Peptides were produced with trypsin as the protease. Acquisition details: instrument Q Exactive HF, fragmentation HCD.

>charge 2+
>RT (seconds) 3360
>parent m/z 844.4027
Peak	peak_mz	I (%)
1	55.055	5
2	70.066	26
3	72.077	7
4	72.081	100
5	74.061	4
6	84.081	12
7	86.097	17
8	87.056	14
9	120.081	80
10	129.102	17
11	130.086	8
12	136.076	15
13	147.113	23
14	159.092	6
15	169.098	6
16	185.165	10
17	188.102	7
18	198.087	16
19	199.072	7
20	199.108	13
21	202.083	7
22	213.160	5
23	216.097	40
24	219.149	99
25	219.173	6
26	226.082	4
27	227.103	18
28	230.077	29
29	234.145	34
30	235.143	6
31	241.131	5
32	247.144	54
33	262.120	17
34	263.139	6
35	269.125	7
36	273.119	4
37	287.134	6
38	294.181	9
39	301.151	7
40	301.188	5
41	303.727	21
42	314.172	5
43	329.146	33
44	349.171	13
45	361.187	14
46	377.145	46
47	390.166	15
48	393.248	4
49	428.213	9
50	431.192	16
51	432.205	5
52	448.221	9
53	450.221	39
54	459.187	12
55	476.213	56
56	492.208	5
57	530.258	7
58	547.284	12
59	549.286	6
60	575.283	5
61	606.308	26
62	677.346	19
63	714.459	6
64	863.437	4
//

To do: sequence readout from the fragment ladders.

A neutral mass of 1686.791 Da follows from the precursor at m/z 844.4027 with charge 2+.

y ions read from the C-terminal end; the starting point is water plus a proton (19.018):
y1 147.113: +128.095 = K
y2 234.145: +87.032 = S
y3 349.171: +115.026 = D
y4 450.221: +101.050 = T
y5 549.286: +99.065 = V
y6 606.308: +57.022 = G
y7 677.346: +71.038 = A
Whole peptide (MH+) minus the last y ion: 1010.45 = a gap, left open

b series, reading in from the N-terminus, initial value a proton (1.007):
b2 247.144: +246.137 = a gap that may be F + V (this step gives no order)
b3 361.187: +114.043 = N
b4 476.213: +115.026 = D
b5 575.283: +99.070 = V

The complement of y 677.346 lies 436.18 from b 575.283: a gap, left open

Together the steps give <gap 246.137>NDV<gap 436.18>AGVTDSK, with each open stretch written as its mass.

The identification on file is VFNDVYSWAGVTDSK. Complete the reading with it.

VF weighs 246.137, for the gap of 246.137.
YSW weighs 436.175, for the gap of 436.18.
Peptide mass: 1686.789 Da (calculated).

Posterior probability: 0.99
Peaks accounted for: 72.081 imm(V); 74.061 imm(T); 84.081 imm(K-NH3); 87.056 imm(N); 120.081 imm(F); 129.102 y(1)-H2O; 130.086 y(1)-NH3; 136.076 imm(Y); 147.113 y(1); 159.092 imm(W); 202.083 internal ND-CO; 219.149 a(2); 230.077 internal ND; 234.145 y(2); 235.143 internal VY-CO; 247.144 b(2); 262.120 internal FN; 263.139 internal VY; 329.146 internal NDV; 349.171 y(3); 361.187 b(3); 377.145 internal FND; 432.205 y(4)-H2O; 448.221 a(4); 450.221 y(4); 459.187 b(4)-NH3; 476.213 b(4); 492.208 internal NDVY; 547.284 a(5); 549.286 y(5); 575.283 b(5); 606.308 y(6); 677.346 y(7)